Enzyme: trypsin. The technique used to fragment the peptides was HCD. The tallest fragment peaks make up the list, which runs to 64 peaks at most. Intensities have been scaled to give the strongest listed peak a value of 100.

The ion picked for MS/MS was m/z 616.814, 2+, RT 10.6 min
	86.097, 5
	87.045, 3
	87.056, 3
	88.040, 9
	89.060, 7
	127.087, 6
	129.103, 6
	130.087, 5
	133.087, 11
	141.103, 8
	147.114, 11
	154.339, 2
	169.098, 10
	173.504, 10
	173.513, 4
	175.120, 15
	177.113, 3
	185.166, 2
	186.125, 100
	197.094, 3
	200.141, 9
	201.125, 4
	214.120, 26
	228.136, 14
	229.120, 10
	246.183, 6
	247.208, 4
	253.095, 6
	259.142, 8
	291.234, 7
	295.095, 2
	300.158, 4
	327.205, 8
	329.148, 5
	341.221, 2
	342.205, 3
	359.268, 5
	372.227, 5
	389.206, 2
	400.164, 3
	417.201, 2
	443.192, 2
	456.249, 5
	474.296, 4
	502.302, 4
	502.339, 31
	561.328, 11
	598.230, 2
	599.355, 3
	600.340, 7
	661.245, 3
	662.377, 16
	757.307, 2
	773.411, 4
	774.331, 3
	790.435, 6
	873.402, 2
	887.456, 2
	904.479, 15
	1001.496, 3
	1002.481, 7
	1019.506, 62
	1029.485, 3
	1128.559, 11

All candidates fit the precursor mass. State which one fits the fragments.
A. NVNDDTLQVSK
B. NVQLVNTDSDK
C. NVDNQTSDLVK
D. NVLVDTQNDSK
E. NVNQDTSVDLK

NVDNQTSDLVK, choice C.

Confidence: confident
Interpreted peaks: 186.125 = a2 | 1019.506 = y9 | 214.120 = b2 | 662.377 = y6 | 904.479 = y8 | 147.114 = y1 | 561.328 = y5 | 229.120 = int. DL | 88.040 = imm(D) | 1002.481 = y9-17 | 129.103 = y1-18 | 246.183 = y2 | 790.435 = y7 | 130.087 = y1-17 | 329.148 = b3 | 359.268 = y3 | 86.097 = imm(L/I) | 773.411 = y7-17 | 474.296 = y4 | 201.125 = int. DL-28 | 1001.496 = y9-18 | 87.056 = a1 | 197.094 = b2-17 | 443.192 = b4 | 417.201 = int. TSDL | 887.456 = y8-17